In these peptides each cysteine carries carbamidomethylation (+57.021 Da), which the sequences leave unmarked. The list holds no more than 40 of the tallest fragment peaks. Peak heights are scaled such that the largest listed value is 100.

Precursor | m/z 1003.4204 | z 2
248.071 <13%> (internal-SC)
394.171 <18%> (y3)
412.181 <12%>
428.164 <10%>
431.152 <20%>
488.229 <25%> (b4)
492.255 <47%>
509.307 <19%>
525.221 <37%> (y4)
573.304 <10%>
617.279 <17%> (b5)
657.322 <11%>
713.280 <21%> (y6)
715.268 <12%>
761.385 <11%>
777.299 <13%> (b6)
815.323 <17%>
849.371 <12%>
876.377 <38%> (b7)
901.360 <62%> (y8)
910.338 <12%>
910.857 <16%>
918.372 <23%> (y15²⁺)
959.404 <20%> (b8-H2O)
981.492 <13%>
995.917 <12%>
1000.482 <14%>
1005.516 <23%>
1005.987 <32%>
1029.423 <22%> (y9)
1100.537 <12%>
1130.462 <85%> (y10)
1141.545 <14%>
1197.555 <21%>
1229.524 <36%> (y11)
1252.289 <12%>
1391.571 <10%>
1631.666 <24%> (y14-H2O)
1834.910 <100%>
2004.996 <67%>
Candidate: GLWMECVTQSTGMMSCK (0.99)
Mods: only the fixed ones
Calculated monoisotopic mass: 2004.8236 Da
Error: +1.3 ppm
Protein: Claudin-7 (Cldn7, Q9Z261)
Residues whose order the peaks leave open: G1-L2, W3-M4, S10-T11, G12-M13, S15-K17

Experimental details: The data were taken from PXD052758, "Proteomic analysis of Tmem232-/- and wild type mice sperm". Sample source (organism): Mus musculus. Experimental condition: material: sperm from caudal epididymis; time: 8 weeks old; multiplexed genotypes: Tmem232 knockout and wild type. Proteolytic enzyme: trypsin. The instrument was timsTOF Pro. Charge deconvolution was applied to those fragments whose charge was readable.